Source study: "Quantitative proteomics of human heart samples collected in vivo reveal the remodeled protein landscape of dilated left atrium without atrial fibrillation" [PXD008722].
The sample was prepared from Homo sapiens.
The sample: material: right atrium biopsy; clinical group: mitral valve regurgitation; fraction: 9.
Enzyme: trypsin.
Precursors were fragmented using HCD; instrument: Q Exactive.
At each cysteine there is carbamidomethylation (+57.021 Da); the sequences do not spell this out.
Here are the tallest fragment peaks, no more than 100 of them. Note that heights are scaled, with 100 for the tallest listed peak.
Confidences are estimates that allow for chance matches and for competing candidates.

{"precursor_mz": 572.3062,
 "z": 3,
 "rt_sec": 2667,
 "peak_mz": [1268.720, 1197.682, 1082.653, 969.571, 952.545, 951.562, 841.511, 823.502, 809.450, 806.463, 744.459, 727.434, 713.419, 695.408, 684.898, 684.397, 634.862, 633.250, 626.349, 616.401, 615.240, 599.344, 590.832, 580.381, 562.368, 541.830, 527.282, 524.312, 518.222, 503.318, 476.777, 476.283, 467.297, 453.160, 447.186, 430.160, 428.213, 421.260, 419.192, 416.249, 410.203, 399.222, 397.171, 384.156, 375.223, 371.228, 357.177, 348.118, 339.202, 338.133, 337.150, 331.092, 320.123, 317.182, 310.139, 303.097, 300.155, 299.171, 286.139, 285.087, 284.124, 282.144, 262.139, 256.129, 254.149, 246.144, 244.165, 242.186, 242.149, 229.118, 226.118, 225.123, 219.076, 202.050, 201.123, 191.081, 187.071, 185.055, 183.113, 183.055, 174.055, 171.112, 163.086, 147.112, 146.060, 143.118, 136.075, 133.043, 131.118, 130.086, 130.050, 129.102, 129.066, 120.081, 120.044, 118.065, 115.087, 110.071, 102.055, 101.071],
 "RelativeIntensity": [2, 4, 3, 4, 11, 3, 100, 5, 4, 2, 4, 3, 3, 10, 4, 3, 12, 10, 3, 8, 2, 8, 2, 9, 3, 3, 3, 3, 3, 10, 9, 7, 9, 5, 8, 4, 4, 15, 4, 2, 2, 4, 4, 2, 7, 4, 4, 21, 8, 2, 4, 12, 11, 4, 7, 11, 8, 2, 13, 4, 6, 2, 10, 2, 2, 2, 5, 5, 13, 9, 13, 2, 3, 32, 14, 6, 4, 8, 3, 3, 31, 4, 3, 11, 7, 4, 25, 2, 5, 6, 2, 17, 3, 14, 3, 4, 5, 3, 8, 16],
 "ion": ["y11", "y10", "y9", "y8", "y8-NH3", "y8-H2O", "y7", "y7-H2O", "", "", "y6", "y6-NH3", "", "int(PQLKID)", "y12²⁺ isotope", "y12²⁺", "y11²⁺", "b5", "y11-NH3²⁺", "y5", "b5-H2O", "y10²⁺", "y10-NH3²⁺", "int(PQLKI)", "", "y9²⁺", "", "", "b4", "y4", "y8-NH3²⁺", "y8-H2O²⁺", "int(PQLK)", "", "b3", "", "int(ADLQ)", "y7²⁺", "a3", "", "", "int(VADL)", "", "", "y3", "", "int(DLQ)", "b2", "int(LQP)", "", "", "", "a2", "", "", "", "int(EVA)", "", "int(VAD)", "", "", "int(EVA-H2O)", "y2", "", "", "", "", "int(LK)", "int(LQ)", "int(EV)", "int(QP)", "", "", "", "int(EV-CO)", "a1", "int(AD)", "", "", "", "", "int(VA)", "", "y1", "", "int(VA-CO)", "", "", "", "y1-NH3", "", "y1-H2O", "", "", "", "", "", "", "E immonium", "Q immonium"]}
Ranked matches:
1) W[+31.9898]EVADLQPQLKIDK - 0.90
Mods: dioxidation on W1
Calculated mass: 1713.8938 Da
Precursor error: +1.8 ppm
Precursor neutral mass: 1713.897 Da